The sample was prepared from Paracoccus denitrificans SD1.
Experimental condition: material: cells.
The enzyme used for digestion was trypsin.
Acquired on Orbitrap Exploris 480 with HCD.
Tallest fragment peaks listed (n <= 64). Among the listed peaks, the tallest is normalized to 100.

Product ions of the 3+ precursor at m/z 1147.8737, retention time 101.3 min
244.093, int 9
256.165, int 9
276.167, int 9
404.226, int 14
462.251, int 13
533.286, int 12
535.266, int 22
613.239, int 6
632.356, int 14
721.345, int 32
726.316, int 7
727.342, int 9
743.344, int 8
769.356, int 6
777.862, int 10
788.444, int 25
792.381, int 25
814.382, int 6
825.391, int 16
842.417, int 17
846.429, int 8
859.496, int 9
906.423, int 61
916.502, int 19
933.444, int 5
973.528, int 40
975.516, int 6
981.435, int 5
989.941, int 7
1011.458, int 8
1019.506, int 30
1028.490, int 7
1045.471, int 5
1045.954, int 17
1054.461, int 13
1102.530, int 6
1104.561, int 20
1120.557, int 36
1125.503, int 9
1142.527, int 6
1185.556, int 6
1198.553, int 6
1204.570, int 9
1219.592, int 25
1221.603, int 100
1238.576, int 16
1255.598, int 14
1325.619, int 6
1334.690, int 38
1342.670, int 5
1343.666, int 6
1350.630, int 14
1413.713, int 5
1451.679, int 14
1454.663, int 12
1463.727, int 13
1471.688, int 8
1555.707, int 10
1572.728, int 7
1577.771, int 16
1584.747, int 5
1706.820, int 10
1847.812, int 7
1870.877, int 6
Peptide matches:
1. QGYSGHLVGENISETYENEITTLNAWMQTR [confident, 99%]
Molecular formula: C148H225N41O52S
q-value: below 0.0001
Species: Paracoccus denitrificans
Observed mass: 3440.599 Da
Order taken from the database: Q1-L7, G9-E10, S13-E14, T29-R30
Ion assignments: 276.17 = y2, 404.23 = y3, 535.27 = y4, 721.35 = y5, 792.38 = y6, 906.42 = y7, 1019.51 = y8, 1120.56 = y9, 1221.60 = y10, 1334.69 = y11, 1463.73 = y12, 1577.77 = y13, 1706.82 = y14, 743.34 = b7, 842.42 = b8, 1028.49 = b10, 1142.53 = b11, 1255.60 = b12, 1471.69 = b14, 1572.73 = b15, 989.94 = b18^2, 1054.46 = b19^2, 1325.62 = b24^2, 1204.57 = y10-NH3, 1198.55 = y20-H2O^2, 613.24 = b6-NH3, 726.32 = b7-NH3, 825.39 = b8-NH3, 1011.46 = b10-NH3, 1125.50 = b11-NH3, 1238.58 = b12-NH3, 1454.66 = b14-NH3, 727.34 = b14-H2O^2, 1555.71 = b15-NH3, 777.86 = b15-H2O^2, 1847.81 = b17-NH3, 981.44 = b18-NH3^2, 1045.47 = b19-H2O^2, 1045.95 = b19-NH3^2, 244.09 = EN internal
Further peaks fit a co-eluting peptide: GVVFDTGGISIKPAAGMEEMTMDMGGAGVVAGVMR, 3+, precursor 1147.88. Ions: 256.17 = b3, 462.25 = y4, 533.29 = y5, 632.36 = y6, 788.44 = y8, 846.43 = b9, 916.50 = y10, 973.53 = y11, 1104.56 = y12, 1219.59 = y13, 1350.63 = y14, 1451.68 = y15